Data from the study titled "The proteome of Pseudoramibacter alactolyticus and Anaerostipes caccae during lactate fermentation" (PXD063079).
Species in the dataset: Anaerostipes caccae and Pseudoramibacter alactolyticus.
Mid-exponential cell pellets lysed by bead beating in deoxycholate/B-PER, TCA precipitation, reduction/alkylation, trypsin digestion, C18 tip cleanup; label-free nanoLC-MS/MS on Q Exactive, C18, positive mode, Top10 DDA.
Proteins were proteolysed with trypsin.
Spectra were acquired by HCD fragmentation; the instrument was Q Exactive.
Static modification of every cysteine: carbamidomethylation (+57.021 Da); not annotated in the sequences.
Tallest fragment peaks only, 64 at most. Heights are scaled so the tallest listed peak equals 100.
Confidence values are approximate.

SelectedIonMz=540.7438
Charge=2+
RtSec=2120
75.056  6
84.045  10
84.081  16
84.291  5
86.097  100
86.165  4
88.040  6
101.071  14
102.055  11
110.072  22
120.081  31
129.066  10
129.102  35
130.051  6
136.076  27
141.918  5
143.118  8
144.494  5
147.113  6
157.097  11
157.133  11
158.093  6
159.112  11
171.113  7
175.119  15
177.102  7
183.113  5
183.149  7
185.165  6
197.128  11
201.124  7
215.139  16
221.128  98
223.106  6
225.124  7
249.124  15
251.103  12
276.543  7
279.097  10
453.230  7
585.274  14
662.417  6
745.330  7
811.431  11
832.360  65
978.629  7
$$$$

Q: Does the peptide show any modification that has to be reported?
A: No, nothing to report.

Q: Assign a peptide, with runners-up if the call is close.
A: TFSYEFMR (confidence 0.95)

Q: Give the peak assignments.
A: 84.045 immonium E-H2O, 102.055 immonium E, 120.081 immonium F, 136.076 immonium Y, 158.093 y1-NH3, 175.119 y1, 221.128 a2, 249.124 b2, 453.230 y3, 745.330 y5, 832.360 y6

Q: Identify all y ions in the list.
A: y1, y3, y5 and y6.

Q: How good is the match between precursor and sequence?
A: Compared with the calculated m/z (540.7446), the error amounts to -1.5 ppm.

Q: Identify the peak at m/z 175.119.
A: The identity of the m/z 175.119 peak is y1: the last residue (R), charge 1+.

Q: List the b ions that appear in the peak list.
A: b2.